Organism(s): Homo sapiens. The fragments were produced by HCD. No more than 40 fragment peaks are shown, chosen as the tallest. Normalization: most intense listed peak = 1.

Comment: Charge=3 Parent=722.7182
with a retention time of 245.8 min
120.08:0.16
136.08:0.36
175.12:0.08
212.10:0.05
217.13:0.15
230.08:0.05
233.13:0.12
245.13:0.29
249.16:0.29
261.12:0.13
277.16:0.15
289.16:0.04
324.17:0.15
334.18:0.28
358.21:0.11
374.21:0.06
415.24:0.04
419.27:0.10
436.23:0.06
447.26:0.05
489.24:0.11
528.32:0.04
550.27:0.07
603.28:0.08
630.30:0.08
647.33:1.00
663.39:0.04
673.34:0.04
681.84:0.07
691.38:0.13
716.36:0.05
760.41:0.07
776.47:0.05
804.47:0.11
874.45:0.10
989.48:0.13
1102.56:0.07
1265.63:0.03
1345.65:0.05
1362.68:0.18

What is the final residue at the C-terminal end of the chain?
R (arginine).

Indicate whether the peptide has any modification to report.
No reportable modification.

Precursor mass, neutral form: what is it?
The m/z less the proton mass (1.00728), all multiplied by 3, is 2165.133 Da.

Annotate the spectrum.
120.08: immonium F
136.08: immonium Y
175.12: y1
212.10: int PN
217.13: int PF-CO
230.08: int DN
233.13: int PY-CO
245.13: int PF
249.16: a2
261.12: int PY
277.16: b2
289.16: y2
324.17: y5^2+
334.18: b3
358.21: int LPF
374.21: int IPY
415.24: int GLPF
419.27: a4
436.23: y3
447.26: b4
489.24: int PYLD
550.27: y4
603.28: int PYLDN
630.30: y5-NH3
647.33: y5
663.39: a6
681.84: y11^2+
691.38: b6
716.36: int PYLDNL
760.41: y6
776.47: a7
804.47: b7
874.45: y7
989.48: y8
1102.56: y9
1265.63: y10
1345.65: y11-NH3
1362.68: y11

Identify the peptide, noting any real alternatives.
YIGLPFIPYLDNLPNFNR
Confidence in the match: 99%

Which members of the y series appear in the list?
y1, y2, y3, y4, y5, y6, y7, y8, y9, y10 and y11.

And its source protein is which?
Eukaryotic peptide chain release factor GTP-binding subunit ERF3A (GSPT1, P15170), residues 279 to 296.

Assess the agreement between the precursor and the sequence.
The theoretical value, m/z 722.7176, yields a relative error of +0.8 ppm.